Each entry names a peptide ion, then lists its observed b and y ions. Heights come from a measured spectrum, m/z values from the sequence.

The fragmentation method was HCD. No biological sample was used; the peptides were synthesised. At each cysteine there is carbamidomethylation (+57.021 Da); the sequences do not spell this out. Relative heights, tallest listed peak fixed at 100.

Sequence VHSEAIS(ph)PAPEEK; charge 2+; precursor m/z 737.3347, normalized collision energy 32
147.113 → 9 [y1]
237.135 → 100 [b2]
276.155 → 17 [y2]
324.167 → 15 [b3]
405.198 → 4 [y3]
453.209 → 7 [b4]
502.251 → 78 [y4]
524.246 → 19 [b5]
573.288 → 7 [y5]
637.330 → 6 [b6]
670.341 → 41 [y6]
687.800 → 13 [y12 2+]
837.339 → 5 [y7]
972.419 → 8 [b9]
1021.460 → 6 [y9]
1150.503 → 3 [y10]
1237.535 → 27 [y11]

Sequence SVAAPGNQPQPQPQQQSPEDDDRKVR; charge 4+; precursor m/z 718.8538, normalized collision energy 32
175.119 → 4 [y1]
187.108 → 24 [b2]
258.145 → 36 [b3]
279.695 → 2 [y4 2+]
329.182 → 11 [b4]
337.209 → 4 [y5 2+]
394.722 → 3 [y6 2+]
402.282 → 1 [y3]
452.236 → 2 [y7 2+]
558.383 → 4 [y4]
565.283 → 4 [y9 2+]
566.612 → 16 [y14 3+]
597.299 → 1 [b7]
608.799 → 5 [y10 2+]
609.298 → 3 [y15 3+]
641.649 → 7 [y16 3+]
672.829 → 4 [y11 2+]
673.410 → 3 [y5]
716.686 → 2 [y18 3+]
725.358 → 8 [b8]
736.858 → 6 [y12 2+]
788.437 → 3 [y6]
800.887 → 2 [y13 2+]
848.744 → 27 [y22 3+]
849.414 → 100 [y14 2+]
872.424 → 2 [y23 3+]
950.469 → 3 [b10]
961.969 → 49 [y16 2+]
1074.525 → 21 [y18 2+]

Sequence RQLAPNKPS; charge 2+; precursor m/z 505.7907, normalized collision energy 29
203.103 → 89 [y2]
235.148 → 1 [b4 2+]
285.167 → 1 [b2]
331.198 → 6 [y3]
398.251 → 5 [b3]
404.743 → 1 [b7 2+]
453.269 → 17 [b8 2+]
469.288 → 43 [b4]
542.293 → 3 [y5]
566.341 → 3 [b5]
680.384 → 32 [b6]
808.479 → 100 [b7]